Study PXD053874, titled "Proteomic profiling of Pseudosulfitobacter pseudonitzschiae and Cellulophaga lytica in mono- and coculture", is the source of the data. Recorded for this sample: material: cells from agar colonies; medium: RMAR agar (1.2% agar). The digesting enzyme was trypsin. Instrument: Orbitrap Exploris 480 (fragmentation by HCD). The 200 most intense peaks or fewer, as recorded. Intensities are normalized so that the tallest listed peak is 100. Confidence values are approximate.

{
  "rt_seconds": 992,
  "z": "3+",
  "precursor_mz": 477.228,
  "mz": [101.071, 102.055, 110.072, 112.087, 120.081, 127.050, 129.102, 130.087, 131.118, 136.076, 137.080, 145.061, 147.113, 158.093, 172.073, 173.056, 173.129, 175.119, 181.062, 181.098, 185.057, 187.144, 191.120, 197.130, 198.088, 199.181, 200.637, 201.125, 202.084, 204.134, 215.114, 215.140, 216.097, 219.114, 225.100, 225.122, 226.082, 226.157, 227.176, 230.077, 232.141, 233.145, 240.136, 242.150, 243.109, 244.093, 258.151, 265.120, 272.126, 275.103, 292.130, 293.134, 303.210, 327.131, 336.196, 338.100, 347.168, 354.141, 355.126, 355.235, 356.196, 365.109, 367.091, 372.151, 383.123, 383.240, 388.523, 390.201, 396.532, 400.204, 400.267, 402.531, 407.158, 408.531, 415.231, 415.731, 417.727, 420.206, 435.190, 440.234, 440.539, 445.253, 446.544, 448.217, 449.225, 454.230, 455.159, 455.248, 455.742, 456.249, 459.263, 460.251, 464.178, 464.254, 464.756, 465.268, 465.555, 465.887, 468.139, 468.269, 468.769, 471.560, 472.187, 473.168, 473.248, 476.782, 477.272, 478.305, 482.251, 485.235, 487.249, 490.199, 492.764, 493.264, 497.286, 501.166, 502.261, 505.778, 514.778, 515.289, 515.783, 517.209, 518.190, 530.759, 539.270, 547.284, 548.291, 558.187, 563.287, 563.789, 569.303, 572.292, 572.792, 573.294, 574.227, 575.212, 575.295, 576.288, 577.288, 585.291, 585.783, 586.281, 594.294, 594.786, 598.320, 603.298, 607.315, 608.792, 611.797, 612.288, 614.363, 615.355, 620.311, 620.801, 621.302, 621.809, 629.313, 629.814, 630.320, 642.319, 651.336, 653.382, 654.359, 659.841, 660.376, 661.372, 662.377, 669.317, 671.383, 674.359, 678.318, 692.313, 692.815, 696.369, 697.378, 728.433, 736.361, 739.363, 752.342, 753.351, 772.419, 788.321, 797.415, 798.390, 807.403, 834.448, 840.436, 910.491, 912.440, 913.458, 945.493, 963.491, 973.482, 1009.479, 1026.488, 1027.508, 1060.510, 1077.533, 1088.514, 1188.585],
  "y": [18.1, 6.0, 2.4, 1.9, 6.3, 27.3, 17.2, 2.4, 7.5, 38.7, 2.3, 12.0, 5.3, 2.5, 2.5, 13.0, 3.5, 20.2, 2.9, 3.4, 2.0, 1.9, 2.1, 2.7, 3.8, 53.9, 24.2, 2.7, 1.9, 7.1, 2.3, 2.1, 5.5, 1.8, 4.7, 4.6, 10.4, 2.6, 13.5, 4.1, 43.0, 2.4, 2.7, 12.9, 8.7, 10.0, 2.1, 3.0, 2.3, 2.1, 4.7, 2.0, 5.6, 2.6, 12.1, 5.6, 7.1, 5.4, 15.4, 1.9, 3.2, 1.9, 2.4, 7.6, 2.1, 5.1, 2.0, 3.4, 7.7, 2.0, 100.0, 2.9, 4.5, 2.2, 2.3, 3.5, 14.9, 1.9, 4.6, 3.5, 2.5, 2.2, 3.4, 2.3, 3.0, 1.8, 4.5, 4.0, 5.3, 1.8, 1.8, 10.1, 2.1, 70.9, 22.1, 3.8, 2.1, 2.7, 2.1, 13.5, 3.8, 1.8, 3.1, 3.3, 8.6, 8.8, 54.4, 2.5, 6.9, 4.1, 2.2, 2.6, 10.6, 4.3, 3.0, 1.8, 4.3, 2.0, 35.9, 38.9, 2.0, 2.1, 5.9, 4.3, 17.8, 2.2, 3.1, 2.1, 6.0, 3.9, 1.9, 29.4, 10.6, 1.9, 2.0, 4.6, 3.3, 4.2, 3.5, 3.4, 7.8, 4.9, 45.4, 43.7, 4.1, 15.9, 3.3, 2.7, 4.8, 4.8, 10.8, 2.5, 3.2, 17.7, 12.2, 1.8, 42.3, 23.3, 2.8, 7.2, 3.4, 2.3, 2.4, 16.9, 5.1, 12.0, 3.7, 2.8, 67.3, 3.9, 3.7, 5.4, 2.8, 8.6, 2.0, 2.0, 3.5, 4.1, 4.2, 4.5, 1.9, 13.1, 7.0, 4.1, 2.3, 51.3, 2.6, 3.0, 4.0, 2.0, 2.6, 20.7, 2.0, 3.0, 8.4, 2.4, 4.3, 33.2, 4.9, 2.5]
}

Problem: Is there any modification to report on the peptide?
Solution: No.

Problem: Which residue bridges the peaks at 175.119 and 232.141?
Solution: The gap comes to 57.022. The residue that fits is glycine (G), residue mass 57.021.

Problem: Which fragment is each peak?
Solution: 175.119 = y1 +R; 232.141 = y2 +G; 347.168 = y3 +D; 460.251 = y4 +I; 415.731 = y7^2 +RVD; 464.254 = y8^2 +P; 514.778 = y9^2 +T; 572.292 = y10^2 +D; 629.313 = y11^2 +N; 173.056 = b2 +GD; 158.093 = y1-NH3; 215.114 = y2-NH3; 455.248 = y8-H2O^2; 455.742 = y8-NH3^2; 505.778 = y9-H2O^2; 563.287 = y10-H2O^2; 620.311 = y11-H2O^2; 620.801 = y11-NH3^2; 678.318 = y12-NH3^2; 145.061 = a2; 696.369 = internal-PRVDID; 112.087 = Imm-R-NH3; 233.145 = y2+i; 464.756 = y8^2+i; 563.789 = y10-H2O^2+i; 572.792 = y10^2+i; 573.294 = y10^2+2i; 621.302 = y11-NH3^2+i; 621.809 = y11-NH3^2+2i; 629.814 = y11^2+i; 630.320 = y11^2+2i; 697.378 = internal-PRVDID+i

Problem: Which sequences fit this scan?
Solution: GDNDTPRVDIDGR, probability 99%
Likely co-fragmented peptide: ILQNEYGVDPKR/3 at m/z 477.93, with 227.176 = b2; 355.235 = b3; 400.267 = y3; 598.320 = b5; 614.363 = y5; 671.383 = y6; 834.448 = y7; 963.491 = y8; 1077.533 = y9